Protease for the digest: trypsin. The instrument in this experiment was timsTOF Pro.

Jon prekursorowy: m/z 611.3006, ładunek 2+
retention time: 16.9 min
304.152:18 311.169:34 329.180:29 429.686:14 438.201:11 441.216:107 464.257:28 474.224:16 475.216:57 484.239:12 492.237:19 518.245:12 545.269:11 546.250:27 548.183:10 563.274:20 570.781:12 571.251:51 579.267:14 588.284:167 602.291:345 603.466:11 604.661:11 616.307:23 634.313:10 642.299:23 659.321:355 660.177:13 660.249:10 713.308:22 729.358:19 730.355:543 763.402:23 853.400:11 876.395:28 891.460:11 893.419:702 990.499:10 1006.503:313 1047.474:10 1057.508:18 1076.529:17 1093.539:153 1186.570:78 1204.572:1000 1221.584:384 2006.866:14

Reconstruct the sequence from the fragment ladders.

The neutral mass calculated from the precursor m/z 611.3006 and charge 2+ is 1220.587 Da.

y series, C-terminal end first, starting from the mass of water plus a proton (19.018):
y? 441.216: +422.198 = an unassigned stretch
y? 588.284: +147.068 = F
y? 659.321: +71.037 = A
y? 730.355: +71.034 = A
y? 893.419: +163.064 = Y
y? 1006.503: +113.084 = L/I
y? 1093.539: +87.036 = S
What remains between the final y ion and the whole peptide (MH+)? 128.05 = Q

Stepping through the b ions from the N-terminus, beginning from a proton (1.007):
b? 329.180: +328.173 = an unassigned stretch
b? 492.237: +163.057 = Y
b? 563.274: +71.037 = A
b? 634.313: +71.039 = A
b? 1047.474: +413.161 = an unassigned stretch
From the last b ion to the whole peptide (MH+, less water): 156.11 = R

The complement of y 441.216 lies 266.09 from b 1047.474: a gap consistent with E + H

So far the sequence reads QSLYAAF{266.09}R, with masses in place of the unread parts. Any L could be I.

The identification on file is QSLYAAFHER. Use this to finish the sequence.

HE weighs 266.102, for the gap of 266.09.
Its calculated mass is 1220.594 Da, and the precursor gives 1220.587.

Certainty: 99%
Labelled peaks: y3 = 441.216, y4 = 588.284, y5 = 659.321, y6 = 730.355, y7 = 893.419, y8 = 1006.503, y9 = 1093.539, b3 = 329.180, b4 = 492.237, b5 = 563.274, b6 = 634.313, b9 = 1047.474, y4-NH3 = 571.251, y5-NH3 = 642.299, y7-NH3 = 876.395, b3-H2O = 311.169, b4-H2O = 474.224, b4-NH3 = 475.216, b5-H2O = 545.269, b5-NH3 = 546.250, b6-H2O = 616.307, parent-H2O²⁺ = 602.291, parent = 1221.584